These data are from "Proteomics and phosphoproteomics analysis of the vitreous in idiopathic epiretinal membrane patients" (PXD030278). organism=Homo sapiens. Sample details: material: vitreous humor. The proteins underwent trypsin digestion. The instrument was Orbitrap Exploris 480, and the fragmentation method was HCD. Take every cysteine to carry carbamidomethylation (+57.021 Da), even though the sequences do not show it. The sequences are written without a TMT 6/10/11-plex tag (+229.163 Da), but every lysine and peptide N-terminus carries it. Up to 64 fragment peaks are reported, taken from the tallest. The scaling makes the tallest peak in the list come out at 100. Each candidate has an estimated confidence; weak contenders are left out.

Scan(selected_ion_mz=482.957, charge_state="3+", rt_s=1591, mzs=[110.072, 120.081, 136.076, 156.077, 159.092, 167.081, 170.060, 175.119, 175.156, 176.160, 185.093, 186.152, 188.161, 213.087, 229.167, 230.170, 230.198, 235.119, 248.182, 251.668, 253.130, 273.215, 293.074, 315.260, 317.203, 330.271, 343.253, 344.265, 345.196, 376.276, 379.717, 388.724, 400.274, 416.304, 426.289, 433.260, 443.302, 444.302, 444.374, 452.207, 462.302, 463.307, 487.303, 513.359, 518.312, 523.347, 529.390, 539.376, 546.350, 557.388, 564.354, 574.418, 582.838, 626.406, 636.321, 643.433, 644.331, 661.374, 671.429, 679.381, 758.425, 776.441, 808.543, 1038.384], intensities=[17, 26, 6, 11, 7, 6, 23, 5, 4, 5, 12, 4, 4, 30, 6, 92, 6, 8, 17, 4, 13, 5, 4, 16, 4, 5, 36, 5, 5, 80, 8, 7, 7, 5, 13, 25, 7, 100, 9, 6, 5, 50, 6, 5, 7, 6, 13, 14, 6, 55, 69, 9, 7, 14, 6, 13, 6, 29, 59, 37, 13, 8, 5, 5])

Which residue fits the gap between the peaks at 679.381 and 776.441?
The interval measures 97.060 and matches proline (P), residue mass 97.053.

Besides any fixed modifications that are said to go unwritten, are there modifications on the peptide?
None to report.

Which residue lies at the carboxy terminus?
The residue is lysine (K).

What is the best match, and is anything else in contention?
#1 ITINPDTSK: 99%

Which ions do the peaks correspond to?
internal PD-CO = 185.093, internal PD = 213.087, cleaved tag = 230.170, a1 = 315.260, b1 = 343.253, y1 = 376.276, y5-H2O++ = 379.717, y5++ = 388.724, a2 = 416.304, b2-H2O = 426.289, b2 = 444.302, y2 = 463.307, a3 = 529.390, b3-H2O = 539.376, y3-H2O = 546.350, b3 = 557.388, y3 = 564.354, a4 = 643.433, y4-H2O = 661.374, b4 = 671.429, y4 = 679.381, y5-H2O = 758.425, y5 = 776.441

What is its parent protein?
Immunoglobulin heavy variable 6-1 (IGHV6-1, A0A0B4J1U7), residues 91 to 99.

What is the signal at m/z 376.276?
The ion y1 accounts for m/z 376.276: the last residue (K), charge 1+.

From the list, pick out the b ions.
b1, b2, b3 and b4.